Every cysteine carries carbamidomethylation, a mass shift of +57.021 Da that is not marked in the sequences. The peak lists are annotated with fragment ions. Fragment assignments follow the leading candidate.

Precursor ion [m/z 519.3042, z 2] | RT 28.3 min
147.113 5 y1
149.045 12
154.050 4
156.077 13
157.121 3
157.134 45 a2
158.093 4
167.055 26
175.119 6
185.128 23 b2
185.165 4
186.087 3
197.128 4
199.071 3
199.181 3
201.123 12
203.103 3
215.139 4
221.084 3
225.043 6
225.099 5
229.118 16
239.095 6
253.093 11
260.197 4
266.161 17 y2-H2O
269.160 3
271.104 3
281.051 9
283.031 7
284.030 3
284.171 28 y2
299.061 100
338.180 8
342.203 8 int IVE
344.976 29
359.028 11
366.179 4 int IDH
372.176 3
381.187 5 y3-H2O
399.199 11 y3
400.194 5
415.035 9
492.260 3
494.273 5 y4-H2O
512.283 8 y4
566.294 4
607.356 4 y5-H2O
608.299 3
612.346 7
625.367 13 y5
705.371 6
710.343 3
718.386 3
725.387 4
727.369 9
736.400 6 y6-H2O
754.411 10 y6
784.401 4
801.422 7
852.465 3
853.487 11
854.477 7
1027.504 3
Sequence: AIVEIIDHK, probability 0.99
Mods: none | Monoisotopic mass: 1036.5917 Da | Mass error: +2.1 ppm | Share of listed intensity explained: 31% | Bond coverage: 7 of 8 | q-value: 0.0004 | Protein match: Large ribosomal subunit protein eL14 domain-containing protein (MMYC01_209028, A0A175VSM5) | Protein positions: 29-37 | Organism: Madurella mycetomatis | Precursor neutral mass: 1036.594 Da | Cleavage: one end was not made by the enzyme

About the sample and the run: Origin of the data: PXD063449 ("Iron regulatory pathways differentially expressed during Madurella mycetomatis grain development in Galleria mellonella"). The biological material was derived from Madurella mycetomatis. Conditions of this sample: strain: MM55; material: mycelia; treatment: iron limitation; time: 7 days; medium: iron-deplete yeast nitrogen base with glucose and glutamine, pH 6.5; extract: SDS lysate, FASP tryptic digest. Proteolytic enzyme: trypsin. Measured on Q Exactive (HCD).